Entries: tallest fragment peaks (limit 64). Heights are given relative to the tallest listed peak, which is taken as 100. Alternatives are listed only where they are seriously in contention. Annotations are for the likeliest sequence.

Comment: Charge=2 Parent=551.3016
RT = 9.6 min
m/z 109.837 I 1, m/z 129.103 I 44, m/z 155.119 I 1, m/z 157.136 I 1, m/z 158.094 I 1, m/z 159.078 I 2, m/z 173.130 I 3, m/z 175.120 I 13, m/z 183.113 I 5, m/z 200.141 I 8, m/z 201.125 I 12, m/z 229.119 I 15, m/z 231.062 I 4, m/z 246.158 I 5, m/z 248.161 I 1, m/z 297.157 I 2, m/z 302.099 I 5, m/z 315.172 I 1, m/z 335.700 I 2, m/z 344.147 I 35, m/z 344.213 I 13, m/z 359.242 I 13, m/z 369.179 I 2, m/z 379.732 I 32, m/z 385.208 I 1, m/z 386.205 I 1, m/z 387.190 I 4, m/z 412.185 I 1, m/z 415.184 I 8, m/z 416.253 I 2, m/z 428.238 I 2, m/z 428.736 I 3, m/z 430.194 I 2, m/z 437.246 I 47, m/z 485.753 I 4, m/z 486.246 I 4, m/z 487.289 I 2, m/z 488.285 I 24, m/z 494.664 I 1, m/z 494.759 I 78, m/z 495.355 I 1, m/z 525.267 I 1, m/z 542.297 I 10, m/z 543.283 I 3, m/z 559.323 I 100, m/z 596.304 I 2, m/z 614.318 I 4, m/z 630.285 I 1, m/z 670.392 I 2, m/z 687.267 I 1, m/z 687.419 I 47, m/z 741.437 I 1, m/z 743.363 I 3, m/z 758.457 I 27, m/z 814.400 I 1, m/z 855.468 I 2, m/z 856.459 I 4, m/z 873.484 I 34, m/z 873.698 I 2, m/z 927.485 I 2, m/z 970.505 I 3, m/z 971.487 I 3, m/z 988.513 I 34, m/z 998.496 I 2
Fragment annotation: 158.094 y1-NH3 | 175.120 y1 | 200.141 int. AK | 201.125 a2 | 229.119 b2 | 231.062 int. DD | 246.158 y2 | 302.099 int. DDA | 335.700 y6-NH3^2+ | 344.147 b3 | 344.213 y6^2+ | 359.242 y3 | 379.732 y7^2+ | 385.208 int. AELA | 386.205 int. DAKA | 387.190 a4 | 415.184 b4 | 428.238 y8-H2O^2+ | 428.736 y8-NH3^2+ | 430.194 int. DDAK | 437.246 y8^2+ | 485.753 y9-H2O^2+ | 486.246 y9-NH3^2+ | 488.285 y4 | 494.759 y9^2+ | 525.267 b5-H2O | 542.297 p-H2O^2+ | 543.283 b5 | 559.323 y5 | 596.304 b6-H2O | 614.318 b6 | 670.392 y6-NH3 | 687.419 y6 | 741.437 y7-NH3 | 743.363 b7 | 758.457 y7 | 855.468 y8-H2O | 856.459 y8-NH3 | 873.484 y8 | 927.485 b9 | 970.505 y9-H2O | 971.487 y9-NH3 | 988.513 y9
Top candidate: IDDAKAELAR, probability 99%
Monoisotopic mass: 1100.5826 Da; Matched intensity: 89%; Cleavages seen: 9 of 9; Protein match: Heat resistance protein YfdX1 (C3Y92_06055, A0A4P6HIE6); Location: 192-201; Measured neutral mass: 1100.589 Da

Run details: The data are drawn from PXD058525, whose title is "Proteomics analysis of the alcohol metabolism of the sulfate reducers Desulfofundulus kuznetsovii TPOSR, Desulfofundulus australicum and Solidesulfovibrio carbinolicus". Sample conditions: material: cells; genotype: wild type; treatment: electron donor: ethanol; dose: 20 mM; medium: sulfate basal medium with cobalt and vitamin B12; time: mid-exponential phase. Proteins were subjected to digestion with trypsin. How were the spectra acquired? On Orbitrap Exploris 480, using HCD.